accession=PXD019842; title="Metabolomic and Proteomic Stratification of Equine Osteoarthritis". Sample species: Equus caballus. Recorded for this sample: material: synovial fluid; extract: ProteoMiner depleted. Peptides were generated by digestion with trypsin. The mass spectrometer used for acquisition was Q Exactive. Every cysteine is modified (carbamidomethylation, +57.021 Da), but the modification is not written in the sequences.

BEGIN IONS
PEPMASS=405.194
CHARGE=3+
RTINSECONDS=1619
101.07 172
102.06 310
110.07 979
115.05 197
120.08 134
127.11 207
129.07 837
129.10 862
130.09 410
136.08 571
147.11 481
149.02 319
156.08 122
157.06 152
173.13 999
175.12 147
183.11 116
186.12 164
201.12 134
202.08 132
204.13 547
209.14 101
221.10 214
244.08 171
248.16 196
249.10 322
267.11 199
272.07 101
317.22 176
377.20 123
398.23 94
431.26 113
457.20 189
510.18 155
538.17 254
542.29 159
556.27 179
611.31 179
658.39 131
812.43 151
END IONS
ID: ECEHVQNLGK
Match confidence: 0.99
Next best: none
Elemental formula: C49H80N16O18S | Explained intensity: 44% | Bonds covered: 6 of 9 | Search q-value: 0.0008 | From protein: Afamin (AFM, F7B3I5) | Taxon: Equus caballus | Precursor neutral mass: 1212.560 Da | Stretches of unproven order: E1-E3, V5-Q6
Peaks accounted for:
mz,ion
101.07,immonium Q
102.06,a1
110.07,immonium H
129.10,y1-H2O
130.09,y1-NH3
147.11,y1
186.12,y2-H2O
204.13,y2
272.07,b2-H2O
317.22,y3
398.23,y7++
431.26,y4
538.17,b4-H2O
542.29,y5-NH3
658.39,y6